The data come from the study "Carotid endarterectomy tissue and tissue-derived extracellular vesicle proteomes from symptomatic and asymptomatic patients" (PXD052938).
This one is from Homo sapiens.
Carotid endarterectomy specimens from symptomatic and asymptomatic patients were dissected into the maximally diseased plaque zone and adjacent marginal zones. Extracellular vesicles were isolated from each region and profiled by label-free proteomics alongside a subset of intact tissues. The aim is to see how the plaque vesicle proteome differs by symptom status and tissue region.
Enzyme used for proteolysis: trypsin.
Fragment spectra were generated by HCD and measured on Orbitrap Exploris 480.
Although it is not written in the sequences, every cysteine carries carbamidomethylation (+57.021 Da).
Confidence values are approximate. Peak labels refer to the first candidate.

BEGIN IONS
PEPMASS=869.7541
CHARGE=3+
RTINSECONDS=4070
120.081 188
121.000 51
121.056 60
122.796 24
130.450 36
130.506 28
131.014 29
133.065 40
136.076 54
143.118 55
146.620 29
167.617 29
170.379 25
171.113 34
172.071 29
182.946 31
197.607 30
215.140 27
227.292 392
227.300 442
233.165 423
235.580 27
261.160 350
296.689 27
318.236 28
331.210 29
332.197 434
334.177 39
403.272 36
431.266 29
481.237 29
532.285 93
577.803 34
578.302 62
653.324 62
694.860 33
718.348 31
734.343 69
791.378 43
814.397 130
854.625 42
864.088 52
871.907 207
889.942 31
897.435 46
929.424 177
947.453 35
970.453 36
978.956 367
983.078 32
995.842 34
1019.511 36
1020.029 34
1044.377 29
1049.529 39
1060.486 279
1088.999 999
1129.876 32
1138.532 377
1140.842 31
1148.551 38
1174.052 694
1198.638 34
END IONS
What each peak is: 120.081 [immonium F], 136.076 [immonium Y], 143.118 [internal AV-CO], 171.113 [internal AV], 233.165 [a2], 261.160 [b2], 332.197 [b3], 403.272 [a4], 431.266 [b4], 532.285 [y5], 734.343 [y7], 814.397 [y14^2], 871.907 [y15^2], 929.424 [y16^2], 978.956 [y17^2], 1060.486 [y18^2], 1088.999 [y19^2], 1138.532 [y20^2], 1174.052 [y21^2]
Likeliest peptide: FIAVGYVDDTQFVRFDSDAASQR 0.90
Chemical formula: C116H171N31O38
Theoretical neutral mass: 2606.2401 Da
Precursor error: +0.1 ppm
Share of listed intensity explained: 68%
Cleavages seen: 10 of 22
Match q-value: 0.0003
Protein's organism: Homo sapiens